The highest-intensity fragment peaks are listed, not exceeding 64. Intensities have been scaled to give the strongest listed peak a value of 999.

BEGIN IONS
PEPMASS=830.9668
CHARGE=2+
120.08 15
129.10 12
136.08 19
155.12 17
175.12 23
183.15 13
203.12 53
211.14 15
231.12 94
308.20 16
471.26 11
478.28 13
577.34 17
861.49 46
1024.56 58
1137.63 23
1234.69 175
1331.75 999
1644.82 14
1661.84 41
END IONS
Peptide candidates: {"VMVPPLYGNIVGFVR": "confident"}
PTMs: none
Molecular formula: C79H125N19O18S
Theoretical neutral mass: 1659.9171 Da
Error: +1.2 ppm
Explained intensity: 95%
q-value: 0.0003
Source protein: FAS1 domain-containing protein (NEMVEDRAFT_v1g957, A7SGF8)
Position in protein: 143-157
Measured neutral mass: 1659.919 Da
Identified fragments: 175.12: y1, 478.28: y4, 577.34: y5, 861.49: y8, 1024.56: y9, 1137.63: y10, 1234.69: y11, 1331.75: y12, 231.12: b2, 203.12: a2, 183.15: int PL-CO, 211.14: int PL, 308.20: int PPL, 471.26: int PPLY, 120.08: imm. F, 136.08: imm. Y

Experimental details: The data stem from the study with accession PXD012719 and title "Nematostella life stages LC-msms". Derived from Nematostella vectensis. The proteins were cleaved with trypsin. For these measurements the instrument was Q Exactive. The peak lists were processed by MaxQuant, which moves fragments of known charge to their 1+ m/z.